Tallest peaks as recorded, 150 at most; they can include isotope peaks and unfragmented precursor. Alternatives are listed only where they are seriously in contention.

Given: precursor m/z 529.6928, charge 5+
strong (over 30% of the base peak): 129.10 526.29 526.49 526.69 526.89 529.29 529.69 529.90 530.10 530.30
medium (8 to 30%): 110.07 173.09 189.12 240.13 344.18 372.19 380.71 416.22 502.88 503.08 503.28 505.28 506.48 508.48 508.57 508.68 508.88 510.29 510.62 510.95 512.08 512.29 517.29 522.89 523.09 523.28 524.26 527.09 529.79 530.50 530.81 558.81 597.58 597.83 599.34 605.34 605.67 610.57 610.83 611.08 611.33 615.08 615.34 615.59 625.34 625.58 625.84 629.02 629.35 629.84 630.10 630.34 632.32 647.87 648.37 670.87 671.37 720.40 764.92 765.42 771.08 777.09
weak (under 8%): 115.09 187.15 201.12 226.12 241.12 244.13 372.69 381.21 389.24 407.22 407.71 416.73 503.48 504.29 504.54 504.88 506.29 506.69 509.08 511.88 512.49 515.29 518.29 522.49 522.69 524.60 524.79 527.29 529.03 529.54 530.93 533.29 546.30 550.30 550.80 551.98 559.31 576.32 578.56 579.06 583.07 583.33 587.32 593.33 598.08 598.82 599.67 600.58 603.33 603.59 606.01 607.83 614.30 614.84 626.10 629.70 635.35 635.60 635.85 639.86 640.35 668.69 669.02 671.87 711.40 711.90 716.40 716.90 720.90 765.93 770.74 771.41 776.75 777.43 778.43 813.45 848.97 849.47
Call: KEMKDKAATLPHEQRKVHAEKVA
ID confidence: good
Chemical formula: C114H194N36O34S; Theoretical neutral mass: 2643.4279 Da; Error: -0.1 ppm; Share of listed intensity explained: 49%; Cleavages seen: 10 of 22; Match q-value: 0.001; Taxon: Homo sapiens; Residues the ladder does not order: K1-D5, A8-L10, Q14-H18, A19-E20, V22-A23
Matched peaks: 189.12 -> y2, 517.29 -> y5, 389.24 -> y10^3+, 647.87 -> y11^2+, 716.40 -> y12^2+, 764.92 -> y13^2+, 510.29 -> y13^3+, 605.34 -> y16^3+, 629.02 -> y17^3+, 632.32 -> b5, 380.71 -> b6^2+, 416.22 -> b7^2+, 558.81 -> b10^2+, 776.75 -> b20^3+, 240.13 -> b2-18, 241.12 -> b2-17, 614.30 -> b5-18, 372.19 -> b6-17^2+, 407.22 -> b7-18^2+, 407.71 -> b7-17^2+, 550.30 -> b10-17^2+, 598.82 -> b11-17^2+, 526.29 -> p-17^5+, 529.69 -> p^5+, 226.12 -> AAT-18 internal, 244.13 -> AAT internal, 110.07 -> immonium H, 372.69 -> b6-17^2+ 13C, 381.21 -> b6^2+ 13C, 416.73 -> b7^2+ 13C, 510.62 -> y13^3+ 13C, 510.95 -> y13^3+ 13C2, 518.29 -> y5 13C, 526.49 -> p-17^5+ 13C, 526.69 -> p-17^5+ 13C2, 526.89 -> p-17^5+ 13C3, 529.90 -> p^5+ 13C, 530.10 -> p^5+ 13C2, 530.30 -> p^5+ 13C3, 550.80 -> b10-17^2+ 13C, 559.31 -> b10^2+ 13C, 629.35 -> y17^3+ 13C, 648.37 -> y11^2+ 13C, 716.90 -> y12^2+ 13C, 765.42 -> y13^2+ 13C, 777.09 -> b20^3+ 13C

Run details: Organisms in this study: Escherichia coli and Homo sapiens. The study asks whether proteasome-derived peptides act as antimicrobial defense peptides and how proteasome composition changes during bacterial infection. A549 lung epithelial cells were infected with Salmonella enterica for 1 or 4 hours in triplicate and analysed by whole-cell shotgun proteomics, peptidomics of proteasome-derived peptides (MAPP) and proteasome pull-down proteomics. Sample conditions: strain: A549; material: cells. Protease: none. Instrument: Orbitrap Exploris 480 (fragmentation by HCD).